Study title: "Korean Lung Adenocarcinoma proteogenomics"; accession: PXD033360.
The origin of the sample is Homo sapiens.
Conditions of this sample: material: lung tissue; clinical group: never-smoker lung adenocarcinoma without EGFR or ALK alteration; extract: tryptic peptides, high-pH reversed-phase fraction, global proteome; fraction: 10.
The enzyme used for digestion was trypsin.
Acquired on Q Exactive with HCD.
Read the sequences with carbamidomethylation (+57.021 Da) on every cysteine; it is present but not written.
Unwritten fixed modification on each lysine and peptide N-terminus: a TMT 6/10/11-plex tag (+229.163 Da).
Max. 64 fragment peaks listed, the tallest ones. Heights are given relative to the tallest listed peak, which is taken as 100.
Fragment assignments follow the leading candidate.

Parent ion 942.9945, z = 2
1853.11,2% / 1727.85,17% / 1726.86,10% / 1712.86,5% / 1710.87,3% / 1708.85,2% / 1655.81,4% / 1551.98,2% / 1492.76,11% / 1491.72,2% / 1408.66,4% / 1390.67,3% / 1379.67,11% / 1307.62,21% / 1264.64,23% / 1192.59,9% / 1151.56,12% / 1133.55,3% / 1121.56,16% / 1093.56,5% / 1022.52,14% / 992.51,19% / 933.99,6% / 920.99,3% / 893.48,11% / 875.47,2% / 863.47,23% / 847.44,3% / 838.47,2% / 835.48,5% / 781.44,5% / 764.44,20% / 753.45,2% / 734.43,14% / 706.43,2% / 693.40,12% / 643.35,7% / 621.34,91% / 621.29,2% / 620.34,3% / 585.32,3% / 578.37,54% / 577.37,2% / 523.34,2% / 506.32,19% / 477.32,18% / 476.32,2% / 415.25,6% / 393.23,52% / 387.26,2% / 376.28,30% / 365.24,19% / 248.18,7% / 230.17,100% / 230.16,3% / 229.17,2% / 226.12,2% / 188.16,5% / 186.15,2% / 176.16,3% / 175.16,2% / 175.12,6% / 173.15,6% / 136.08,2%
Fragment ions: 136.08 = imm Y, 230.17 = whole tag, 365.24 = a1, 376.28 = y1, 393.23 = b1, 477.32 = y2, 506.32 = b2, 578.37 = y3, 621.34 = b3, 693.40 = y4, 706.43 = a4, 734.43 = b4, 764.44 = y5, 835.48 = a5, 863.47 = b5, 875.47 = y6-H2O, 893.48 = y6, 933.99 = parent-H2O^2, 992.51 = b6, 1022.52 = y7, 1093.56 = a7, 1121.56 = b7, 1133.55 = y8-H2O, 1151.56 = y8, 1192.59 = b8, 1264.64 = y9, 1307.62 = b9, 1379.67 = y10, 1390.67 = b10-H2O, 1408.66 = b10, 1491.72 = b11-H2O, 1492.76 = y11
Peptide candidates:
#1 YLDLEEEADTTK [0.99]
Mods: only the fixed ones | Calculated monoisotopic mass: 1883.9770 Da | Precursor mass error: -1.3 ppm | Explained intensity: 83% | Bond coverage: 11 of 11 | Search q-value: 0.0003 | Residues the ladder does not order: none